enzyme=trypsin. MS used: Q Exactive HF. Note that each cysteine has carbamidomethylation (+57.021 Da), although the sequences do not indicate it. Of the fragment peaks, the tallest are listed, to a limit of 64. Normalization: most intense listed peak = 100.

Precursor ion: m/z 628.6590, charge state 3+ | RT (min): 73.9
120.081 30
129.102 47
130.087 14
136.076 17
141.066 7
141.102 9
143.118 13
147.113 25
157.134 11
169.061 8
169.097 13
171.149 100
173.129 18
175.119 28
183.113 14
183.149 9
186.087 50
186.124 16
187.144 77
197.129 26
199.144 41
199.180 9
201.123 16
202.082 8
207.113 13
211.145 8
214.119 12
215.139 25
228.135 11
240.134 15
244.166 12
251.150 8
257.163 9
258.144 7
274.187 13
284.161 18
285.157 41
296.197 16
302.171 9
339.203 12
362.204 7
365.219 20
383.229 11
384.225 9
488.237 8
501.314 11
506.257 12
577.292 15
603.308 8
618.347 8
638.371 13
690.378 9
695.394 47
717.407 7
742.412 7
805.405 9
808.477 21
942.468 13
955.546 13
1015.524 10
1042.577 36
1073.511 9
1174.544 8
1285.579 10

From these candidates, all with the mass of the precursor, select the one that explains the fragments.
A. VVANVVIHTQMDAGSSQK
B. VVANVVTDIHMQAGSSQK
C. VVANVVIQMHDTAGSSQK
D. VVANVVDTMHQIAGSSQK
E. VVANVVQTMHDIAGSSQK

The answer is E. Series b and y, matched ions: 7 for A, 7 for B, 7 for C, 8 for D and 11 for E.

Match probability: 99%
Matched peaks: y1+ 147.113, y3+ 362.204, y5+ 506.257, y6+ 577.292, y7+ 690.378, y8+ 805.405, y9+ 942.468, y10+ 1073.511, y11+ 1174.544, b2+ 199.144, b4+ 384.225, y1-H2O+ 129.102, y1-NH3+ 130.087, y2-H2O+ 257.163, y2-NH3+ 258.144, y12-NH3+ 1285.579, a2+ 171.149, int VAN 285.157